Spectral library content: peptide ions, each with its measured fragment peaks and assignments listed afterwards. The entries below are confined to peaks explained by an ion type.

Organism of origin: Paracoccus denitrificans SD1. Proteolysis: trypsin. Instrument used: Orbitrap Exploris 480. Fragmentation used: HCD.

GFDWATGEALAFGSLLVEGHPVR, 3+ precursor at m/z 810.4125
(175.119,131)(y1+) (177.102,741)(a2+) (185.128,82)(internal-AL) (187.070,53)(internal-GE) (201.087,112)(internal-EA)
(205.097,365)(b2+) (256.166,76)(internal-ALA) (258.107,198)(internal-GEA) (263.104,89)(internal-FD) (276.133,63)(internal-AFG)
(288.119,86)(internal-TGE) (292.130,50)(a3+) (302.114,315)(b3-H2O+) (320.123,528)(b3+) (359.158,309)(internal-ATGE)
(371.241,559)(y3+) (478.208,295)(a4+) (506.202,79)(b4+) (508.298,134)(y4+) (549.249,100)(a5+)
(565.322,463)(y5+) (577.243,242)(b5+) (582.328,98)(y11++) (655.864,102)(y12++) (691.382,284)(y13++)
(694.363,552)(y6+) (747.925,92)(y14++) (783.435,89)(y15++) (793.432,540)(y7+) (876.463,128)(y17++)
(906.521,531)(y8+) (926.997,386)(y18++) (962.516,356)(y19++) (1019.596,348)(y9+) (1106.640,233)(y10+)
(1163.657,996)(y11+) (1310.719,999)(y12+) (1381.760,722)(y13+) (1494.854,85)(y14+)
Chance of being right: 0.99

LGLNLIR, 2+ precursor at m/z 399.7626
(86.097,999)(imm. L/I) (143.118,70)(a2+) (171.113,100)(b2+) (175.119,79)(y1+) (200.140,10)(internal-LN-CO)
(228.134,23)(internal-LN) (271.176,17)(y2-NH3+) (284.197,11)(b3+) (285.155,13)(internal-GLN) (288.203,175)(y2+)
(498.302,23)(y4-NH3+) (515.330,188)(y4+) (628.414,106)(y5+) (668.413,11)(y6-NH3+) (685.435,308)(y6+)
Chance of being right: 0.99